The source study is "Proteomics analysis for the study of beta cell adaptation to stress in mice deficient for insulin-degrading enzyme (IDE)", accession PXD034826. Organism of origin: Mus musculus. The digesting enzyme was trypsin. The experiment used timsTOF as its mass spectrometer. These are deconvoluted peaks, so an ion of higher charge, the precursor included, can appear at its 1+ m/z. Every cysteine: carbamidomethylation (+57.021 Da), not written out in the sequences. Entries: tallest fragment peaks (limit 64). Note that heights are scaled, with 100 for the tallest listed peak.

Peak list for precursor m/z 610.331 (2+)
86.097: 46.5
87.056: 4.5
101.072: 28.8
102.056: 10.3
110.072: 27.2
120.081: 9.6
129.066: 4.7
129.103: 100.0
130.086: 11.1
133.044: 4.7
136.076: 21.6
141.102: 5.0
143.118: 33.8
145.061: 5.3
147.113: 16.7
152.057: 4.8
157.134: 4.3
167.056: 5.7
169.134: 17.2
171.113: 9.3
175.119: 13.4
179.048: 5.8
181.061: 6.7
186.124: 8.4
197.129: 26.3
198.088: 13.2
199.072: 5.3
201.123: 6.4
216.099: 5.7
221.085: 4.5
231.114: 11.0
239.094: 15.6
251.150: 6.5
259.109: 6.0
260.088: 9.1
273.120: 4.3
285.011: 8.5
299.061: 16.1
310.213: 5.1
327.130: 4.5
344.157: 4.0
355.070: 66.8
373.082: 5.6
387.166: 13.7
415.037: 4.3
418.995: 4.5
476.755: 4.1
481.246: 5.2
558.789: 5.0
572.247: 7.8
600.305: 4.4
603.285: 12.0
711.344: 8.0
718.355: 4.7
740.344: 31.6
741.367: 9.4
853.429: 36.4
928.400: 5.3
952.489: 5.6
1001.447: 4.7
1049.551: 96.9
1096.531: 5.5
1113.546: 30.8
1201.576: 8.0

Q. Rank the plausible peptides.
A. AVPVIHQEGNR - near certain

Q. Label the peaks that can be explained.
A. 175.12: y1, 603.29: y5, 740.34: y6, 853.43: y7, 952.49: y8, 476.76: y8^2, 1049.55: y9, 171.11: b2, 143.12: a2, 310.21: int(PVI), 86.10: immonium L/I, 87.06: immonium N, 101.07: immonium Q, 102.06: immonium E, 110.07: immonium H